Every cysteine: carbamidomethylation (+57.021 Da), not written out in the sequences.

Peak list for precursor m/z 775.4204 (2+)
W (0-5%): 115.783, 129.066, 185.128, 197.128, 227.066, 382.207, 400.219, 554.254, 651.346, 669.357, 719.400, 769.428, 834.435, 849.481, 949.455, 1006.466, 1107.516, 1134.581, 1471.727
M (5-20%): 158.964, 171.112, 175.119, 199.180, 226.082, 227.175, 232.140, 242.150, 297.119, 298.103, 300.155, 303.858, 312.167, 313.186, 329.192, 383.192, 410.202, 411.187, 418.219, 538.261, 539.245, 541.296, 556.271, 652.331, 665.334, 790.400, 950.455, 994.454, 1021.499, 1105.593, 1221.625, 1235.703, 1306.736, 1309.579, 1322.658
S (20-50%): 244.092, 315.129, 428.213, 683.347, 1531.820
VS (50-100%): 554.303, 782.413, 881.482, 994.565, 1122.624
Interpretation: QDALQLVVEPQPGR
Match confidence: 0.99
Modifications: none; Calculated mass: 1548.8260 Da; Mass error: +0.2 ppm; Cleavages seen: 11 of 13; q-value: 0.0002; Protein: Uncharacterized protein (NVIE_1212, A0A060HFQ5); Neutral mass: 1548.826 Da
Peak assignments:
| m/z | ion |
|---|---|
| 175.119 | y1 |
| 232.140 | y2 |
| 329.192 | y3 |
| 554.303 | y5 |
| 683.347 | y6 |
| 782.413 | y7 |
| 881.482 | y8 |
| 994.565 | y9 |
| 1122.624 | y10 |
| 1235.703 | y11 |
| 1306.736 | y12 |
| 244.092 | b2 |
| 315.129 | b3 |
| 428.213 | b4 |
| 556.271 | b5 |
| 669.357 | b6 |
| 312.167 | y3-17 |
| 665.334 | y6-18 |
| 1105.593 | y10-17 |
| 226.082 | b2-18 |
| 227.066 | b2-17 |
| 297.119 | b3-18 |
| 298.103 | b3-17 |
| 410.202 | b4-18 |
| 411.187 | b4-17 |
| 538.261 | b5-18 |
| 539.245 | b5-17 |
| 651.346 | b6-18 |
| 652.331 | b6-17 |
| 849.481 | b8-18 |
| 400.219 | a4 |
| 185.128 | internal-AL |
| 242.150 | internal-LQ |
| 300.155 | internal-DAL |
| 313.186 | internal-ALQ |

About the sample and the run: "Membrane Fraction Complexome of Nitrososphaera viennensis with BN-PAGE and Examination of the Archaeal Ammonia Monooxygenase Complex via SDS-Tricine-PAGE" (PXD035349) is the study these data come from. The biological material was derived from Nitrososphaera viennensis EN76. Conditions of this sample: strain: EN76; material: membrane fraction; medium: freshwater medium with ammonium chloride and pyruvate; setting: continuous bioreactor culture; extract: n-dodecyl-beta-D-maltoside solubilised membrane proteins, gel bands. The proteins underwent trypsin digestion. Source instrument: Q Exactive HF. These are deconvoluted peaks, so an ion of higher charge, the precursor included, can appear at its 1+ m/z.